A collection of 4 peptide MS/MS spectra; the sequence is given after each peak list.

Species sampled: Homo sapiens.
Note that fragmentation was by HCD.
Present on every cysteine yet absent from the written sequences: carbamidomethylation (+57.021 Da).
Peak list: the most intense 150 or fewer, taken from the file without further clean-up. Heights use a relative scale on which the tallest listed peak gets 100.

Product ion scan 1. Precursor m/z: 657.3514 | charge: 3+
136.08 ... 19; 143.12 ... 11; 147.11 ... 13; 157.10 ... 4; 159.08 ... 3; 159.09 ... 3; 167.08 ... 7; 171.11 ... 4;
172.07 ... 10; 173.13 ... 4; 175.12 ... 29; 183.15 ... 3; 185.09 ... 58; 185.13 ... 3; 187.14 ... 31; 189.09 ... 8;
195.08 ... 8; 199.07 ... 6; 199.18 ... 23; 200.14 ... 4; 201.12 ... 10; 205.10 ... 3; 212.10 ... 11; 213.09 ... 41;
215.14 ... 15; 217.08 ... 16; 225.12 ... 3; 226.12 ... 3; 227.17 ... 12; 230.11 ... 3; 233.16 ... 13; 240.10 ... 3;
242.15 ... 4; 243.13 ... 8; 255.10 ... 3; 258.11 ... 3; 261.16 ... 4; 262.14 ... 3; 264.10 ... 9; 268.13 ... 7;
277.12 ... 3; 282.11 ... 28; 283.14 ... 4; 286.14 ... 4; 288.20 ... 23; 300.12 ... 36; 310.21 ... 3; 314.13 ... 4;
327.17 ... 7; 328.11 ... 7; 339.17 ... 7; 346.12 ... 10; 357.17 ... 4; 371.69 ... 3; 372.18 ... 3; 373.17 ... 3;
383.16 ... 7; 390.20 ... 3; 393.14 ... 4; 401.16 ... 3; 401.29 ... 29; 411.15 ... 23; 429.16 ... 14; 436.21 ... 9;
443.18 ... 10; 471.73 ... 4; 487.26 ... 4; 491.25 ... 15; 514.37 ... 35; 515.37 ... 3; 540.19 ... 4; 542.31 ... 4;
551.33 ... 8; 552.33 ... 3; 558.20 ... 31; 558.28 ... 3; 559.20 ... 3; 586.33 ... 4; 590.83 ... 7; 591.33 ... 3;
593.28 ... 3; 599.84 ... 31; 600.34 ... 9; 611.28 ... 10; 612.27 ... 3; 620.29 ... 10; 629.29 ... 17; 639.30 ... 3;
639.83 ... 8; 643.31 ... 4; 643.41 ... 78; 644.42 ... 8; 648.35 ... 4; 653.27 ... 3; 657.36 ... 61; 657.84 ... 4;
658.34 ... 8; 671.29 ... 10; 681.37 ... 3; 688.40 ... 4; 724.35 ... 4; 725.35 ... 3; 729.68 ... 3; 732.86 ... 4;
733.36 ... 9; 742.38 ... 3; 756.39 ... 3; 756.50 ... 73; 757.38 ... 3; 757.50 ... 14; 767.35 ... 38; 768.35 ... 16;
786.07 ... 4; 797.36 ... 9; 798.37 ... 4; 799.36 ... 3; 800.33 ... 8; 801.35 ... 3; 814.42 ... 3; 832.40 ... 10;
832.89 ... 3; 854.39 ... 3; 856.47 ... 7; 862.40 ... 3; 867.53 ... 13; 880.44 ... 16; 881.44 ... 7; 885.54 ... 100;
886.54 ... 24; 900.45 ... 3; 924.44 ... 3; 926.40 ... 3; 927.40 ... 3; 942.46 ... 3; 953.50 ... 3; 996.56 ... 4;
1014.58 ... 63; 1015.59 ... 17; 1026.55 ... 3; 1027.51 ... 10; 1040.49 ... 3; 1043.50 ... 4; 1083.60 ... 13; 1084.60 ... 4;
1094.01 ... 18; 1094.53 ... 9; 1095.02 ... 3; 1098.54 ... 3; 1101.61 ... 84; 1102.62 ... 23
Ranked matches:
- [Acetyl]-DKSKRDPSEEIEILLR (confidence 90%)
Matched peaks:
int(PS-CO): 157.10
int(PS-H2O): 167.08
y1: 175.12
int(PS): 185.09
int(SE-CO): 189.09
int(SE-H2O): 199.07
int(IL-CO): 199.18
int(DP): 213.09
int(EI-CO): 215.14
int(SE): 217.08
int(EI-H2O): 225.12
int(IL): 227.17
int(EI): 243.13
b2-H2O: 268.13
int(DPS-H2O): 282.11
b2: 286.14
y2: 288.20
int(DPS): 300.12
int(PSE): 314.13
int(SEE-H2O): 328.11
int(SEE): 346.12
b3: 373.17
y3: 401.29
int(DPSE): 429.16
int(PSEE): 443.18
int(SKRD): 487.26
y4: 514.37
y4 13C: 515.37
y9-H2O 2+: 542.31
y10-H2O 2+: 590.83
y10-H2O 2+ 13C: 591.33
y10 2+: 599.84
y10 2+ 13C: 600.34
y5: 643.41
y5 13C: 644.42
y11-H2O 2+: 648.35
y6: 756.50
y6 13C: 757.50
y7-H2O: 867.53
y7: 885.54
y7 13C: 886.54
y8-H2O: 996.56
y8: 1014.58
y8 13C: 1015.59
y9-H2O: 1083.60
y9-H2O 13C: 1084.60
y9: 1101.61
y9 13C: 1102.62

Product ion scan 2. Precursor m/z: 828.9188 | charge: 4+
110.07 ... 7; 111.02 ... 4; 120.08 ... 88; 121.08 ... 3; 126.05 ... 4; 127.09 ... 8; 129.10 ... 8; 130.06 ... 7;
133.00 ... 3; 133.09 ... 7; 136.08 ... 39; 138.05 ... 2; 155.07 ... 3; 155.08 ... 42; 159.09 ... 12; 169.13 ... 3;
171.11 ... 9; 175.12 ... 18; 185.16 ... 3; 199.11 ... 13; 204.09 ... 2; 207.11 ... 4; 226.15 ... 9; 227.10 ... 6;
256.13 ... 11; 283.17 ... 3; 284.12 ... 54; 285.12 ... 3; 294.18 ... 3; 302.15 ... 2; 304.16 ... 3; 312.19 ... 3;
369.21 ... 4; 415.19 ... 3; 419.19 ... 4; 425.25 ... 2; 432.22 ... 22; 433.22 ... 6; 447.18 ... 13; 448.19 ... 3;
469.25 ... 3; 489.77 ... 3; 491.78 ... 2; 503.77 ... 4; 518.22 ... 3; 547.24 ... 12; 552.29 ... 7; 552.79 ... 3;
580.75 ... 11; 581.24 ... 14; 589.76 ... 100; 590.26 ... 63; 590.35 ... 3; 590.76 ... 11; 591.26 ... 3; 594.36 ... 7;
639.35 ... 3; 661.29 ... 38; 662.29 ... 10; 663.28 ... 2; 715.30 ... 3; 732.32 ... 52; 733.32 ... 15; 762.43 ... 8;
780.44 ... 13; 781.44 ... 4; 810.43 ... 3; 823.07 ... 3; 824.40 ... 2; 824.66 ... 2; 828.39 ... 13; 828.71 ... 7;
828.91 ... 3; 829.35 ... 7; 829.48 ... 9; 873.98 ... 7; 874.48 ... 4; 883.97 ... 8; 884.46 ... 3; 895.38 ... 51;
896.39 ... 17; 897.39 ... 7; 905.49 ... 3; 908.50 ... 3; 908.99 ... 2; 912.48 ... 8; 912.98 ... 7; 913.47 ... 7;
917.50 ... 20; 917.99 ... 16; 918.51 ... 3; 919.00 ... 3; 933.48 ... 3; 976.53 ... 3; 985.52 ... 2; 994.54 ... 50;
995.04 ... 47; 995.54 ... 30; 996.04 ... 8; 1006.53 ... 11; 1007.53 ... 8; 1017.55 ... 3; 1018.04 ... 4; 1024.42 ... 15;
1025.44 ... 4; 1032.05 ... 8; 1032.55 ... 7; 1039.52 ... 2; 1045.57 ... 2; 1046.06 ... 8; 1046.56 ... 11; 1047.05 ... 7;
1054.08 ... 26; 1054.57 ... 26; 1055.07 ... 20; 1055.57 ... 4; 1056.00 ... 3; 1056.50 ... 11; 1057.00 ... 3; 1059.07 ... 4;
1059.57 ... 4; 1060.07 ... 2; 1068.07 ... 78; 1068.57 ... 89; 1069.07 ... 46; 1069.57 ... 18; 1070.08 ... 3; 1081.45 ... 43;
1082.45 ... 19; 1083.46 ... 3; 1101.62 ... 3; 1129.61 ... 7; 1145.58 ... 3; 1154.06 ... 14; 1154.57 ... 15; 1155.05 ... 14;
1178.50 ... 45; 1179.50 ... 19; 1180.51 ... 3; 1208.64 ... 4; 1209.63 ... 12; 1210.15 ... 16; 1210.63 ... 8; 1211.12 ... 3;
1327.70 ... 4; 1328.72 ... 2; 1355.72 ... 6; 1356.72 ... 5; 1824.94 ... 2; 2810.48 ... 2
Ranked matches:
- TPLGPKWPEPVFGRLASPGFPGEYANDQER (confidence 99%)
Matched peaks:
immonium F: 120.08
immonium F 13C: 121.08
int(GP-CO): 127.09
immonium Y: 136.08
int(GP): 155.08
immonium W: 159.09
a2: 171.11
y1: 175.12
b2: 199.11
int(PK): 226.15
int(PE): 227.10
int(ASP): 256.13
int(GPK): 283.17
int(PGE): 284.12
int(PGE) 13C: 285.12
b3-H2O: 294.18
int(PGF): 302.15
y2: 304.16
b3: 312.19
b4: 369.21
y3-NH3: 415.19
y3: 432.22
y3 13C: 433.22
int(PGEY): 447.18
y7 2+: 448.19
int(GPKW): 469.25
b9 2+: 503.77
int(PGEYA): 518.22
y4: 547.24
b10 2+: 552.29
b10 2+ 13C: 552.79
y10-H2O 2+: 580.75
y10-NH3 2+: 581.24
y10 2+: 589.76
y10 2+ 13C: 590.26
y10 2+ 13C2: 590.76
y10 2+ 13C3: 591.26
b6: 594.36
y5: 661.29
y5 13C: 662.29
y11 2+: 663.28
y6-NH3: 715.30
y6: 732.32
y6 13C: 733.32
b7-H2O: 762.43
b7: 780.44
parent-H2O 4+: 824.40
parent-NH3 4+: 824.66
parent 4+: 828.91
b16 2+: 873.98
b16 2+ 13C: 874.48
y7: 895.38
y7 13C: 896.39
y7 13C2: 897.39
b17-H2O 2+: 908.50
b17 2+: 917.50
b19-H2O 2+: 985.52
b19 2+: 994.54
b19 2+ 13C: 995.04
b19 2+ 13C2: 995.54
b19 2+ 13C3: 996.04
b9: 1006.53
b9 13C: 1007.53
y8: 1024.42
y19 2+: 1056.00
b20-H2O 2+: 1059.07
b20-H2O 2+ 13C: 1059.57
b20-H2O 2+ 13C2: 1060.07
b20 2+: 1068.07
b20 2+ 13C: 1068.57
b20 2+ 13C2: 1069.07
b20 2+ 13C3: 1069.57
y9: 1081.45
y9 13C: 1082.45
y21 2+: 1154.06
y21 2+ 13C: 1154.57
y10: 1178.50
y10 13C: 1179.50
y10 13C2: 1180.51
b23 2+: 1209.63

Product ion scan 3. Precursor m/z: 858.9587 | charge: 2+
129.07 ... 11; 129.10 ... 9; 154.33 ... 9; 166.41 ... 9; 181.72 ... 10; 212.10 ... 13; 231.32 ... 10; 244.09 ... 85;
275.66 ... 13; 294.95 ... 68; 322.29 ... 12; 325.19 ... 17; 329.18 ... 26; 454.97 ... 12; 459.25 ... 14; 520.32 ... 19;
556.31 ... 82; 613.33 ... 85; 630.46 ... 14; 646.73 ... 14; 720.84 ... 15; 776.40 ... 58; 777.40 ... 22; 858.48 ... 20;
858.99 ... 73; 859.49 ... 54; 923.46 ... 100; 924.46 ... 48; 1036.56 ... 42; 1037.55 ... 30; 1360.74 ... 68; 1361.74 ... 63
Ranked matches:
- GADLPNLLFYGPPGTGK (confidence 90%)
Matched peaks:
b2: 129.07
y1-H2O: 129.10
int(PN): 212.10
b3: 244.09
int(LPN): 325.19
y5: 459.25
y6: 556.31
y7: 613.33
y8: 776.40
y8 13C: 777.40
y9: 923.46
y9 13C: 924.46
y10: 1036.56
y13: 1360.74
y13 13C: 1361.74

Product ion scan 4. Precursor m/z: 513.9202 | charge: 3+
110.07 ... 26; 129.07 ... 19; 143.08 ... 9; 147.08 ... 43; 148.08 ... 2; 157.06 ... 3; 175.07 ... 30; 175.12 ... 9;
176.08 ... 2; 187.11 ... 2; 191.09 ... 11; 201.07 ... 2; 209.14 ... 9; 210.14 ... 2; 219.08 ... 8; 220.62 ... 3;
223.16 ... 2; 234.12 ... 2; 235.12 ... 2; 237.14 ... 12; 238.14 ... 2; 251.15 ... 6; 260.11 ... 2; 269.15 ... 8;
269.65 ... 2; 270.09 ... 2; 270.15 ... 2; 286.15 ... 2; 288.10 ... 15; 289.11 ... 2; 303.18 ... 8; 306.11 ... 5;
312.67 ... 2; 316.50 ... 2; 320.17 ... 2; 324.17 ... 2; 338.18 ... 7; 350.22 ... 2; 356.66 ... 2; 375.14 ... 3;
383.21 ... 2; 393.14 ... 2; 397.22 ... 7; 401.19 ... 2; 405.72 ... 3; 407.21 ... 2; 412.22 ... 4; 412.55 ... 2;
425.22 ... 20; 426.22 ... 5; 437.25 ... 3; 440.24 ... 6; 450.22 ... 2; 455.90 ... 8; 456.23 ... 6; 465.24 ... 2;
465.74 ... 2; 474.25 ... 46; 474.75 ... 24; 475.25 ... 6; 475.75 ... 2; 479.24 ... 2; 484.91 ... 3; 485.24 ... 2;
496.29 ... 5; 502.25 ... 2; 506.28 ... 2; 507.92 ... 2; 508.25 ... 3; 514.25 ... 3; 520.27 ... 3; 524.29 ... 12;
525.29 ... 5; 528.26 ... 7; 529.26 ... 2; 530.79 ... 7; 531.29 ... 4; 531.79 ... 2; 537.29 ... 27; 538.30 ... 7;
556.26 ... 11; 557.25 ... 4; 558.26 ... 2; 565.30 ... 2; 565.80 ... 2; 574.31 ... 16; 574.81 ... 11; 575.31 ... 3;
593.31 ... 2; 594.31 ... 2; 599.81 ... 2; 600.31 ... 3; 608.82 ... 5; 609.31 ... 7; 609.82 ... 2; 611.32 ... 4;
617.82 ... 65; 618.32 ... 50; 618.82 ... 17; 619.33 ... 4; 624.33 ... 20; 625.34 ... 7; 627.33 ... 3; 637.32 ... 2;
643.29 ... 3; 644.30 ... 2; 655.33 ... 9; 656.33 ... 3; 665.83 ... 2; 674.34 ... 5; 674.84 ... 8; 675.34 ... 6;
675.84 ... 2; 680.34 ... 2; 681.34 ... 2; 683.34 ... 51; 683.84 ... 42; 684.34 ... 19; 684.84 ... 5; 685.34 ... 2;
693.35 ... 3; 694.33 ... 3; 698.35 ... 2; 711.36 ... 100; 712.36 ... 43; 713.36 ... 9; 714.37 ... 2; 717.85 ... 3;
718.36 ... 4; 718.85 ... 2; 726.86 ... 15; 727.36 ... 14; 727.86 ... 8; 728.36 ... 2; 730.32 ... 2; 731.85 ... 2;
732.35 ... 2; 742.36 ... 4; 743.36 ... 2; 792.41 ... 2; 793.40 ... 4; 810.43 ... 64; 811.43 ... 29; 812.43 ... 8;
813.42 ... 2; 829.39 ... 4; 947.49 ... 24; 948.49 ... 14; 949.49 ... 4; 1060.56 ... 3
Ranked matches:
- SSMSSLHVSSPHQR (confidence 99%)
Matched peaks:
immonium H: 110.07
a2: 147.08
a2 13C: 148.08
b2-H2O: 157.06
b2: 175.07
y1: 175.12
b2 13C: 176.08
int(VS): 187.11
int(SM-CO): 191.09
int(SM-H2O): 201.07
int(HV-CO): 209.14
int(HV-CO) 13C: 210.14
int(SM): 219.08
y3 2+: 220.62
int(LH-CO): 223.16
int(PH): 235.12
int(HV): 237.14
int(HV) 13C: 238.14
int(LH): 251.15
y4 2+: 269.15
y4 2+ 13C: 269.65
y2-NH3: 286.15
b3-H2O: 288.10
b3-H2O 13C: 289.11
y2: 303.18
b3: 306.11
y5 2+: 312.67
int(SLH-H2O): 320.17
int(HVS): 324.17
int(SLH): 338.18
int(LHV): 350.22
b7-H2O 2+: 356.66
b4-H2O: 375.14
b4: 393.14
y7 2+: 405.72
y11 3+: 412.22
y11 3+ 13C: 412.55
int(SSLH): 425.22
int(SSLH) 13C: 426.22
int(SLHV): 437.25
y3: 440.24
y12 3+: 455.90
y12 3+ 13C: 456.23
y8-H2O 2+: 465.24
y8 2+: 474.25
y8 2+ 13C: 474.75
y8 2+ 13C2: 475.25
y8 2+ 13C3: 475.75
y13 3+: 484.91
y13 3+ 13C: 485.24
parent-H2O 3+: 507.92
parent-H2O 3+ 13C: 508.25
y4-NH3: 520.27
y9 2+: 530.79
y9 2+ 13C: 531.29
y9 2+ 13C2: 531.79
y4: 537.29
y4 13C: 538.30
y10-H2O 2+: 565.30
y10-H2O 2+ 13C: 565.80
y10 2+: 574.31
y10 2+ 13C: 574.81
y10 2+ 13C2: 575.31
y11-H2O 2+: 608.82
y11-H2O 2+ 13C: 609.31
y11-H2O 2+ 13C2: 609.82
y11 2+: 617.82
y11 2+ 13C: 618.32
y11 2+ 13C2: 618.82
y11 2+ 13C3: 619.33
y5: 624.33
y12-H2O 2+: 674.34
y12-H2O 2+ 13C: 674.84
y12-H2O 2+ 13C2: 675.34
y12-H2O 2+ 13C3: 675.84
y12 2+: 683.34
y12 2+ 13C: 683.84
y12 2+ 13C2: 684.34
y12 2+ 13C3: 684.84
y6-H2O: 693.35
y6-NH3: 694.33
y6: 711.36
y6 13C: 712.36
y6 13C2: 713.36
y6 13C3: 714.37
y13-H2O 2+: 717.85
y13-H2O 2+ 13C: 718.36
y13 2+: 726.86
y13 2+ 13C: 727.36
y13 2+ 13C2: 727.86
y13 2+ 13C3: 728.36
b7: 730.32
y7-H2O: 792.41
y7-NH3: 793.40
y7: 810.43
y7 13C: 811.43
y7 13C2: 812.43
b8: 829.39
y8: 947.49
y8 13C: 948.49
y8 13C2: 949.49